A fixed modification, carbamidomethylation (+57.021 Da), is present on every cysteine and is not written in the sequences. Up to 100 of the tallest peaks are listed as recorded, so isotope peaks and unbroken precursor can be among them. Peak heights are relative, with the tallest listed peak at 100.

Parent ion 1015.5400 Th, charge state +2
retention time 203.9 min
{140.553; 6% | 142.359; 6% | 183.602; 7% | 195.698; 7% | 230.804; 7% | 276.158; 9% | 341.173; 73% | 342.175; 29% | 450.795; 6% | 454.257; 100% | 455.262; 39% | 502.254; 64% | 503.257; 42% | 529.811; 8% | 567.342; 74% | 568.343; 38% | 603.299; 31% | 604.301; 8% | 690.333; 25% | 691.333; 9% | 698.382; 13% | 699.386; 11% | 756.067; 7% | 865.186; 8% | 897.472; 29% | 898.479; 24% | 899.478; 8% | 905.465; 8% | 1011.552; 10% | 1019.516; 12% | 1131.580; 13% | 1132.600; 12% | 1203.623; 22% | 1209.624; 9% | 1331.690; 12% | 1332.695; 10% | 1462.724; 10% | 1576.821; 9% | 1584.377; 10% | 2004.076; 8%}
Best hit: EVLLLMQALN(deam)TLSTPEEK
ID confidence: good
Modified residues: deamidation on N10; Chemical formula: C89H152N20O31S; Calculated mass: 2029.0653 Da; Matched intensity: 32%; Cleavages seen: 9 of 17; Observed mass: 2029.065 Da; Residues whose order the peaks leave open: E1-L5, N10-L12, P15-E16, E17-K18
What each peak is:
276.158 → y2
502.254 → y4
603.299 → y5
690.333 → y6
1019.516 → y9
1132.600 → y10
1203.623 → y11
1331.690 → y12
1462.724 → y13
503.257 → y4 M+1
604.301 → y5 M+1
691.333 → y6 M+1
1332.695 → y12 M+1

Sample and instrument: Sample source (organism): Homo sapiens. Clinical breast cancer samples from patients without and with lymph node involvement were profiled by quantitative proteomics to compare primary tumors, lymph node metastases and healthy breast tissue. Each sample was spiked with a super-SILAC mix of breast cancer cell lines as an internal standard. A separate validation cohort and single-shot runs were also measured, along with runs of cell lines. The sample: strain: HMEC; material: cell line. Protease: trypsin. Fragment ions were generated by HCD.